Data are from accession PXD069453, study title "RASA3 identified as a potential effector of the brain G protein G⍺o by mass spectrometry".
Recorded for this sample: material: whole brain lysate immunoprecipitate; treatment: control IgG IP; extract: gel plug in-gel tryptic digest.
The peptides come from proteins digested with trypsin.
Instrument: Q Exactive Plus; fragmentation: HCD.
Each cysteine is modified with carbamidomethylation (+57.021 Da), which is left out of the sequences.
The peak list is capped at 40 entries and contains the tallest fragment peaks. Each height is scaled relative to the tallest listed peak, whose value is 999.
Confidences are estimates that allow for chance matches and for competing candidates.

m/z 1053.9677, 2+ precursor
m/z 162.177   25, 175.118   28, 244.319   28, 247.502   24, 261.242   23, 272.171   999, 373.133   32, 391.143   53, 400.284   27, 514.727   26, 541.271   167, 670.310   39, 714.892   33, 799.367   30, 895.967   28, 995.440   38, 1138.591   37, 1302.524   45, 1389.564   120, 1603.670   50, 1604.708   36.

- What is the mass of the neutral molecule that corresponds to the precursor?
  By the relation M = (m/z − 1.00728) × 2, M is 2105.921 Da.

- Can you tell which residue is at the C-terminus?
  R, arginine.

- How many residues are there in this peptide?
  Residues: 19.

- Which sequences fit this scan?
  SSSEITLSECDVEEPGDPR, good, 90%

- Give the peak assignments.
  * 175.118 = y1
* 272.171 = y2
* 541.271 = y5
* 670.310 = y6
* 799.367 = y7
* 1302.524 = y11
* 1389.564 = y12
* 1603.670 = y14
* 391.143 = b4
* 995.440 = y9-H2O
* 373.133 = b4-H2O

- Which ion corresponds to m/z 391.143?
  The annotation at m/z 391.143 is b4, which stands for the first 4 residues (SSSE), charge 1+.

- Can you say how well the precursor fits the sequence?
  The calculated value is m/z 1053.9602, and the resulting error is +7.1 ppm.

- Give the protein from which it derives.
  Signal-induced proliferation-associated 1-like protein 3 (Sipa1l3, G3X9J0), residues 164 to 182.